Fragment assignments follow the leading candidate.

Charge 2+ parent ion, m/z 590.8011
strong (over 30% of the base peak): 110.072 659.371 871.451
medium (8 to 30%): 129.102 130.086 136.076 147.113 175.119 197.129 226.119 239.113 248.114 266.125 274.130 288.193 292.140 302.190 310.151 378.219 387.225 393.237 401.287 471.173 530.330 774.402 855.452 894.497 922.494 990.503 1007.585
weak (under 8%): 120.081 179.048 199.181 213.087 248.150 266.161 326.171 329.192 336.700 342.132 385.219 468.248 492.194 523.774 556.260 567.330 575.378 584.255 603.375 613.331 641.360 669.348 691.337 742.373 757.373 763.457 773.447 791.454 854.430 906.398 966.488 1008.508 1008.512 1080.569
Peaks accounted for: 175.119 -> y1 +R, 401.287 -> y3 +LL, 530.330 -> y4 +E, 659.371 -> y5 +E, 774.402 -> y6 +D, 871.451 -> y7 +P, 1008.512 -> y8 +H, 310.151 -> b3 +ATH, 641.360 -> y5-H2O, 757.373 -> y6-NH3, 854.430 -> y7-NH3, 990.503 -> y8-H2O, 292.140 -> b3-H2O, 213.087 -> internal-PD, 239.113 -> internal-TH, 342.132 -> internal-PDE, 471.173 -> internal-PDEE, 584.255 -> internal-PDEEL, 110.072 -> imm(H)
Peptide: ATHPDEELLR (0.99)
Modified residues: none
Calculated mass: 1179.5884 Da
Precursor error: -0.6 ppm
Bonds covered: 7 of 9
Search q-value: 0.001
Protein match: Microsomal triglyceride transfer protein large subunit (Mttp, O08601)
Residues: 400-409
Species: Mus musculus
Measured neutral mass: 1179.588 Da

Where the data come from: Organism of origin: Mus musculus. Recorded for this sample: material: small intestine-derived extracellular vesicles; treatment: high-fat diet; extract: ultracentrifugation and sucrose cushion EV pellet. Digestion protease: trypsin. Instrument for these spectra: Q Exactive HF.